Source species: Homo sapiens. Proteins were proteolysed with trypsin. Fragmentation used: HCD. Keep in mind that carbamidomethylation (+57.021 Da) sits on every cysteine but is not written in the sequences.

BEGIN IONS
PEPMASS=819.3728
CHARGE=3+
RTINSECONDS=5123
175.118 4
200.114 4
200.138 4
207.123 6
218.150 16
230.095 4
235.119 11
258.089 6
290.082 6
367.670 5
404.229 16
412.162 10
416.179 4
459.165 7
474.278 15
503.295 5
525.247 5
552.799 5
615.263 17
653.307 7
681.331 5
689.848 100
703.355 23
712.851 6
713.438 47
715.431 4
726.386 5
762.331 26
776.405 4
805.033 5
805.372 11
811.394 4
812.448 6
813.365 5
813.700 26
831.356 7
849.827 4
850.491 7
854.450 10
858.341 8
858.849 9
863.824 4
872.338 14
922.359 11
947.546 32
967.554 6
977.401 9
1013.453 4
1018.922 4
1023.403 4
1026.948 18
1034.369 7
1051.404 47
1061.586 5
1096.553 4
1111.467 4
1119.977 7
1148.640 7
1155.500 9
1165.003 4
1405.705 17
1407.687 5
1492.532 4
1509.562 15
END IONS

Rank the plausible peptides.
* [Carbamyl]-RDNWFCEPCSNPHPLVWAK 99%

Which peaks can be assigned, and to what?
y2 = 218.150; y3 = 404.229; y4 = 503.295; y6 = 713.438; y7 = 850.491; y8 = 947.546; y8++ = 474.278; y9 = 1061.586; y12 = 1405.705; y12++ = 703.355; b1 = 200.114; b4 = 615.263; b5 = 762.331; b6 = 922.359; b7 = 1051.404; b11 = 1509.562; b13++ = 872.338; b15++ = 977.401; b16++ = 1026.948; b17++ = 1119.977; b18++ = 1155.500; y2-H2O = 200.138; b3-NH3 = 412.162; b7-NH3 = 1034.369; b11-NH3 = 1492.532; b13-NH3++ = 863.824; b17-NH3++ = 1111.467; a7 = 1023.403; precursor-H2O+++ = 813.365; precursor-NH3+++ = 813.700; int. PH-CO = 207.123; int. PC-CO = 230.095; int. PH = 235.119; int. PC = 258.089; int. CE = 290.082; int. PCSN = 459.165

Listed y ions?
y2, y3, y4, y6, y7, y8, y9 and y12.